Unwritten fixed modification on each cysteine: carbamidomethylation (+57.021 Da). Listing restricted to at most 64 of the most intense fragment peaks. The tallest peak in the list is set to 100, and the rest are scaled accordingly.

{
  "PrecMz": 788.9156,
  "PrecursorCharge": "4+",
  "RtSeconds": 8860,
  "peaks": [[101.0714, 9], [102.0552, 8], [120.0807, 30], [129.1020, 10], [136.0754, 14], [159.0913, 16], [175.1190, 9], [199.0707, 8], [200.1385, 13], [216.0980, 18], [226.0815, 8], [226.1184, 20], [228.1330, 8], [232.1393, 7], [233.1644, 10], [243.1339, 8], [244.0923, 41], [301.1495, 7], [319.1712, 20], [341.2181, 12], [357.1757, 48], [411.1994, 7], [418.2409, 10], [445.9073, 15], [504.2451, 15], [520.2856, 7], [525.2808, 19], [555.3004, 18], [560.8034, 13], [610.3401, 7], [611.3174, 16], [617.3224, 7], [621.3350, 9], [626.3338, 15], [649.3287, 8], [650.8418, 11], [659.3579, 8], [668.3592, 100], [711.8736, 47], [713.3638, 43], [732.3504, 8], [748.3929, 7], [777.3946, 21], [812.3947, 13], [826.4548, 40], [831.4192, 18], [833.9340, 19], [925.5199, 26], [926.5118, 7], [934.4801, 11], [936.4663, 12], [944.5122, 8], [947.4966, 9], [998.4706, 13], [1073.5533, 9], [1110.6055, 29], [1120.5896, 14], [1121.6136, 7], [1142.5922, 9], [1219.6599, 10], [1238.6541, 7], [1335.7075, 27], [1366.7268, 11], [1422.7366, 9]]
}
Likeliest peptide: NELFLDVLESVNLLMSPQGQVLSAHVSGR (prob. 0.99)
Modified residues: none
Calculated monoisotopic mass: 3151.6336 Da
Error: -0.1 ppm
Matched intensity: 77%
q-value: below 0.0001
Species: Mus musculus
Neutral mass: 3151.633 Da
Peak assignments: 101.0714 is Q immonium | 102.0552 is E immonium | 120.0807 is F immonium | 175.1190 is y1 | 200.1385 is internal NL-CO | 216.0980 is a2 | 226.0815 is b2-H2O | 226.1184 is internal PQ | 228.1330 is internal NL | 232.1393 is y2 | 243.1339 is internal EL | 244.0923 is b2 | 301.1495 is internal SVN | 319.1712 is y3 | 341.2181 is internal NLL | 357.1757 is b3 | 411.1994 is internal PQGQ | 418.2409 is y4 | 445.9073 is y13^3 | 504.2451 is b4 | 555.3004 is y5 | 611.3174 is y12-NH3^2 | 617.3224 is b5 | 626.3338 is y6 | 659.3579 is y13-H2O^2 | 668.3592 is y13^2 | 711.8736 is y14^2 | 713.3638 is y7 | 732.3504 is b6 | 777.3946 is y15^2 | 826.4548 is y8 | 831.4192 is b7 | 833.9340 is y16^2 | 925.5199 is y9 | 944.5122 is b8 | 947.4966 is y18^2 | 1073.5533 is b9 | 1110.6055 is y11 | 1238.6541 is y12 | 1335.7075 is y13 | 1422.7366 is y14

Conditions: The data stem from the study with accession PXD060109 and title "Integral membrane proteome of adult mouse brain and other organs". Species: Mus musculus. The sample: genotype: wild type; material: spleen; extract: integral membrane fraction (carbonate-extracted); time: adult. Peptides were generated by digestion with trypsin.